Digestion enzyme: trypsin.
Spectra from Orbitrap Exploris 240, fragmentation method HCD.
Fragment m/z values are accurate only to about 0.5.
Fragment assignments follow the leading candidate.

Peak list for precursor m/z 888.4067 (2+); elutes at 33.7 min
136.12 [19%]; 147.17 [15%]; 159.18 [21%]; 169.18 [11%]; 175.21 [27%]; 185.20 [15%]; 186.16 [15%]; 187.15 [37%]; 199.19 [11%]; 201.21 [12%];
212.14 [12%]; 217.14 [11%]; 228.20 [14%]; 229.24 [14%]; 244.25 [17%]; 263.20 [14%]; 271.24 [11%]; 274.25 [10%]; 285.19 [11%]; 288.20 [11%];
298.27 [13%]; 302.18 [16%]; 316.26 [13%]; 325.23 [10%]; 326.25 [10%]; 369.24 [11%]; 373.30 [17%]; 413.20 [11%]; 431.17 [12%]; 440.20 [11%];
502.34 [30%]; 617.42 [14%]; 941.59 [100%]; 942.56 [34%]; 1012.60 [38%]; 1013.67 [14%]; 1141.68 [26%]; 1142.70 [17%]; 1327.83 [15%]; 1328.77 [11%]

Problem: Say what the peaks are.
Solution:
y1 +R	175.21
y2 +V	274.25
y3 +V	373.30
y4 +E	502.34
y5 +D	617.42
y8 +PNI	941.59
y9 +A	1012.60
y10 +E	1141.68
y12 +GE	1327.83
b2 +GE	187.15
b2-H2O	169.18
b3-H2O	316.26
b4-H2O	431.17
a2	159.18
y8 isotope	942.56
y9 isotope	1013.67
y10 isotope	1142.70
y12 isotope	1328.77

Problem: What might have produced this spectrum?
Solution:
1) GEFDGEEAPNIDEVVR, probability 0.98

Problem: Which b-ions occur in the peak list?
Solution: b2.

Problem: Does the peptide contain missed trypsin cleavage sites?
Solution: Zero.